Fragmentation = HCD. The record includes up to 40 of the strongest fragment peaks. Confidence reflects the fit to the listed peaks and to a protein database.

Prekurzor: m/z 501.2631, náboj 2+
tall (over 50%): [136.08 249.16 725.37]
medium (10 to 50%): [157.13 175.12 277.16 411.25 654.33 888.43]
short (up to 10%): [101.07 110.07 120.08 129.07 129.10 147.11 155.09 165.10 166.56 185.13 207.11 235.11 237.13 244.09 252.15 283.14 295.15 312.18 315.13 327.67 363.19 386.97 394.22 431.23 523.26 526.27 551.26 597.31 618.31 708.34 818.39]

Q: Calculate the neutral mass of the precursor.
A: Subtract 1.00728 from the m/z and multiply the result by 2: 1000.512 Da.

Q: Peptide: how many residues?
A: Peptide length = 9 residues.

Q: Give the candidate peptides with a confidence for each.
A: LYAGADVHR
Confidence: 0.99

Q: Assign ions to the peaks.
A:
| m/z | ion |
|---|---|
| 725.37 | y7 |
| 136.08 | Imm-Y |
| 249.16 | a2 |
| 654.33 | y6 |
| 411.25 | y3 |
| 175.12 | y1 |
| 277.16 | b2 |
| 888.43 | y8 |
| 526.27 | y4 |
| 207.11 | internal-YA-CO |
| 295.15 | y2-NH3 |
| 110.07 | Imm-H |
| 597.31 | y5 |
| 708.34 | y7-NH3 |
| 312.18 | y2 |
| 101.07 | internal-AG-CO |
| 235.11 | internal-YA |
| 327.67 | y6 2+ |
| 237.13 | internal-VH |
| 129.07 | internal-AG |
| 244.09 | internal-GAD |
| 394.22 | y3-NH3 |
| 363.19 | y7 2+ |
| 315.13 | internal-AGAD |

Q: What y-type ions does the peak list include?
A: y1, y2, y3, y4, y5, y6, y7 and y8.

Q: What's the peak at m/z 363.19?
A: You are looking at y7 2+ at m/z 363.19, which corresponds to the last 7 residues (AGADVHR), charge 2+.